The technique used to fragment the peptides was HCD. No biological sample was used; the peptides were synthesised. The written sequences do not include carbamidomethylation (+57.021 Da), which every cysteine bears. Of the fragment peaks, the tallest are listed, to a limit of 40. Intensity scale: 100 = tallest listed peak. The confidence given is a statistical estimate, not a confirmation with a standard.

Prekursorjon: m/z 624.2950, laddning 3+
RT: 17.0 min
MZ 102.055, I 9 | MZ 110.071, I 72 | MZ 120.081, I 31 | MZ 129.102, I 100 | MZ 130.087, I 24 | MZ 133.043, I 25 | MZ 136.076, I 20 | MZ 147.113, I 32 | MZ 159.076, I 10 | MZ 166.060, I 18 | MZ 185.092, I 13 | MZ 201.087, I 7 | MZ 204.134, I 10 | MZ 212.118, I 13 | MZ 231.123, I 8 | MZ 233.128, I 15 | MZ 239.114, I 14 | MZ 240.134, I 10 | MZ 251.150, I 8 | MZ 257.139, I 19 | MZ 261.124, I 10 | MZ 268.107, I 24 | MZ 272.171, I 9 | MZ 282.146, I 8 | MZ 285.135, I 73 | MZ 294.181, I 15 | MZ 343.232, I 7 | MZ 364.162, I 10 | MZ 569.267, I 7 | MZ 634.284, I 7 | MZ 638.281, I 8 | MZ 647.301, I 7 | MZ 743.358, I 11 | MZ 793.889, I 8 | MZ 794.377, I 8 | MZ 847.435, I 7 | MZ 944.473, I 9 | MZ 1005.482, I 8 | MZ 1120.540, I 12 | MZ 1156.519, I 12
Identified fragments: y1 +K at 147.113 | y2 +F at 294.181 | y9 at 1120.540 | y12 2+ +TTY at 743.358 | b2 +FH at 285.135 | y1-H2O at 129.102 | y1-NH3 at 130.087 | b11-H2O 2+ at 647.301 | a2 at 257.139 | internal-HT at 239.114 | E immonium at 102.055 | H immonium at 110.071 | F immonium at 120.081 | Y immonium at 136.076
ID: FHTTTYSTERSEHFK
Confidence in the match: 90%
Calculated mass: 1869.8646 Da; Precursor error: -0.8 ppm; Intensity explained: 61%; Cleavages seen: 5 of 14; Observed mass: 1869.863 Da; Residues whose order the peaks leave open: F1-H2, T4-Y6, S7-H13